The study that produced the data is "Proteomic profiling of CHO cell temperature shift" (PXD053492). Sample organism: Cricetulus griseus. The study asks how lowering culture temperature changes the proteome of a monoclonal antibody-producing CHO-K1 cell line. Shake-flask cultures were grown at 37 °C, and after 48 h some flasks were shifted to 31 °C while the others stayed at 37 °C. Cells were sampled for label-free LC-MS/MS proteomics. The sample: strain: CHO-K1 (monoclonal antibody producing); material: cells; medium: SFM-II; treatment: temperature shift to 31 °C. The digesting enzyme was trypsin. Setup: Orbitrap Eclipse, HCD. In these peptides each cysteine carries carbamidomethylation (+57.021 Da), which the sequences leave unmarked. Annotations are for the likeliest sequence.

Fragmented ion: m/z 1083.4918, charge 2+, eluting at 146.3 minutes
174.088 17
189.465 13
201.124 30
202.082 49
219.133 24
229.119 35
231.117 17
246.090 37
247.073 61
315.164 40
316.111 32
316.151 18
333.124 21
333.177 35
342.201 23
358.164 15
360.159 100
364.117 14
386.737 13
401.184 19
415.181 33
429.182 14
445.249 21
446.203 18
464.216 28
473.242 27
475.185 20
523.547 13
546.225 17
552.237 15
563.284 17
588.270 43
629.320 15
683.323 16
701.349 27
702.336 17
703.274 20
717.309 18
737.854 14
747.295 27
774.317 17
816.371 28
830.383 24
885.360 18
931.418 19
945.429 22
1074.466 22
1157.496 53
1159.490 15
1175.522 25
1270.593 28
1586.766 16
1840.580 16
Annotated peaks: 219.13 is y(2); 333.18 is y(3); 464.22 is y(4); 563.28 is y(5); 247.07 is b(2); 360.16 is b(3); 473.24 is b(4); 588.27 is b(5); 701.35 is b(6); 830.38 is b(7); 945.43 is b(8); 1074.47 is b(9); 1175.52 is b(10); 201.12 is y(2)-18; 315.16 is y(3)-18; 316.15 is y(3)-17; 446.20 is y(4)-18; 1157.50 is b(10)-18; 1270.59 is b(11)-18; 445.25 is a(4); 174.09 is NS-28 internal; 202.08 is NS internal; 229.12 is DL internal; 231.12 is VM internal; 246.09 is MN internal; 316.11 is DAE internal; 333.12 is MNS internal; 342.20 is DLI internal; 415.18 is DAEV internal
Suggested sequence: MDLIDLEDETIDAEVMNSL
Confidence: 99%
Molecular formula: C90H148N20O37S2
Monoisotopic mass: 2164.9756 Da
Mass error: -3.0 ppm
Share of listed intensity explained: 70%
Cleavage: one end was not made by the enzyme
Residues whose order the peaks leave open: M1-D2, I11-E14, S18-L19